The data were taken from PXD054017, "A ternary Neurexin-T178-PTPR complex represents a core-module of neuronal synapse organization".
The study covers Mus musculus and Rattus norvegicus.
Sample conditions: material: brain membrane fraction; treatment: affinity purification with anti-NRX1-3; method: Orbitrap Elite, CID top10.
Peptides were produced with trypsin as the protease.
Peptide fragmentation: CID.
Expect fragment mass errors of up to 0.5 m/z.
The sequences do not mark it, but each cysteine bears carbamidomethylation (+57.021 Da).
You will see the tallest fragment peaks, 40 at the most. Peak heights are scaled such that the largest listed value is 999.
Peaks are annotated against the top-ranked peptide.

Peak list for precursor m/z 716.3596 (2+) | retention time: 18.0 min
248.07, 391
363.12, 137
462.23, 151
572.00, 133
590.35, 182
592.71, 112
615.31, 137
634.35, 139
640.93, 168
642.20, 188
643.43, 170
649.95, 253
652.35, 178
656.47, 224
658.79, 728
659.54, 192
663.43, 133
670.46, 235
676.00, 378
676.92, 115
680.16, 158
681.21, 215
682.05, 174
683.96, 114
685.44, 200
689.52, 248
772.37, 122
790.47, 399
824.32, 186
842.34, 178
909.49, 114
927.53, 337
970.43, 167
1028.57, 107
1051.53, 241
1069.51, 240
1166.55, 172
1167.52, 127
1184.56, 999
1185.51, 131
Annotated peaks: 248.07 is y(2), 363.12 is y(3), 462.23 is y(4), 590.35 is y(5), 790.47 is y(7), 927.53 is y(8), 1028.57 is y(9), 572.00 is y(10)++, 615.31 is y(11)++, 658.79 is y(12)++, 642.20 is b(6), 842.34 is b(8), 970.43 is b(9), 1069.51 is b(10), 1184.56 is b(11), 685.44 is y(6)-H2O, 909.49 is y(8)-H2O, 649.95 is y(12)-H2O++, 824.32 is b(8)-H2O, 1051.53 is b(10)-H2O, 1166.55 is b(11)-H2O, 1185.51 is b(11) 13C
Best candidate: DSSNTHSLKVDTK 0.99
Modifications: none
Molecular formula: C58H98N18O24
Backbone bonds with an ion: 10 of 12
Order not fixed by the main ion series: S7-L8, T12-K13